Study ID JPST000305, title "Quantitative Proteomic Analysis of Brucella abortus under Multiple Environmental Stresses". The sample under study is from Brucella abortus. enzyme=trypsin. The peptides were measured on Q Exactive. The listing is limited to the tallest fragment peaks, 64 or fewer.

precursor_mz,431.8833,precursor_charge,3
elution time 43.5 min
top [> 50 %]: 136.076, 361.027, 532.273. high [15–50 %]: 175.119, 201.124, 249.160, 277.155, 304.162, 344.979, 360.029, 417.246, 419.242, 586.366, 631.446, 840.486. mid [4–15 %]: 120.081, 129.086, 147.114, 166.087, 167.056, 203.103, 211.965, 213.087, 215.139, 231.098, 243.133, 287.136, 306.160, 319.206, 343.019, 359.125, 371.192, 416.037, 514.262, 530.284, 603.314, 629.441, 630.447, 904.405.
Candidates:
- LYIEDGADIER, probability 99%
Modifications: none
Formula: C56H88N14O21
Error: +2.5 ppm
Intensity explained: 48%
Source protein: Succinate--CoA ligase [ADP-forming] subunit beta (sucC, Q57AX2)
Residues whose order the peaks leave open: L1-Y2, E4-G6
Peaks accounted for:
175.119,y1
304.162,y2
417.246,y3
532.273,y4
603.314,y5
904.405,y8
277.155,b2
287.136,y2-NH3
514.262,y4-H2O
249.160,a2
215.139,IE-CO internal
243.133,IE internal
136.076,imm(Y)